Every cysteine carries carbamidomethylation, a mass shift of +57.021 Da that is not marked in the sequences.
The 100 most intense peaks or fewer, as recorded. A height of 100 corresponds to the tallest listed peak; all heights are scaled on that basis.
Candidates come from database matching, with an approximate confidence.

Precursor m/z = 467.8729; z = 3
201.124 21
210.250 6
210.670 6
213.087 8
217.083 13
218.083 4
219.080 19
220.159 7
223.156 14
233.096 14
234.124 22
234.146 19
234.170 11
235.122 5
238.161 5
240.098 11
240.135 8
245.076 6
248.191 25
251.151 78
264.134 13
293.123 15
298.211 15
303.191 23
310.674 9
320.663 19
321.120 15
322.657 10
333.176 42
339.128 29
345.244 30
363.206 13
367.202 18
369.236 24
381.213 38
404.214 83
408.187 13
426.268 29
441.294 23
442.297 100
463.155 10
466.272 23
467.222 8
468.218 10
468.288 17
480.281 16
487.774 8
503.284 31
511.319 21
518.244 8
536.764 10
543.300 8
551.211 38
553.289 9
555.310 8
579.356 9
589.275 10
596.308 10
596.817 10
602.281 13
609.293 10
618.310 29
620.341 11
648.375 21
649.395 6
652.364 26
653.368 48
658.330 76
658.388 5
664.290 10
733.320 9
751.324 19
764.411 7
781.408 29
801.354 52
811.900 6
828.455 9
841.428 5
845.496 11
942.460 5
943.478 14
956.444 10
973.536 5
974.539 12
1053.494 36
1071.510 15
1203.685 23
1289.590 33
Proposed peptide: LHPDGS(ph)PDVAGEK (prob. 0.99)
PTMs: phosphorylation on S6 | Molecular formula: C56H89N16O24P | Cleavages seen: 5 of 12 | Protein's organism: Homo sapiens | Precursor neutral mass: 1400.597 Da
Marked peaks: 404.214 = y4, 251.151 = b2, 801.354 = b8-H3PO4, 333.176 = y3, 1053.494 = y11-H3PO4, 503.284 = y5, 618.310 = y6, 223.156 = a2, 589.275 = b6-H3PO4

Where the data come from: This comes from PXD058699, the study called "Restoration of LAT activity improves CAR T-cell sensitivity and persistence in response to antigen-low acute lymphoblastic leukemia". Sample: Homo sapiens. Proteins were proteolysed with trypsin. Spectrometer: Q Exactive HF-X. These are deconvoluted peaks, so an ion of higher charge, the precursor included, can appear at its 1+ m/z.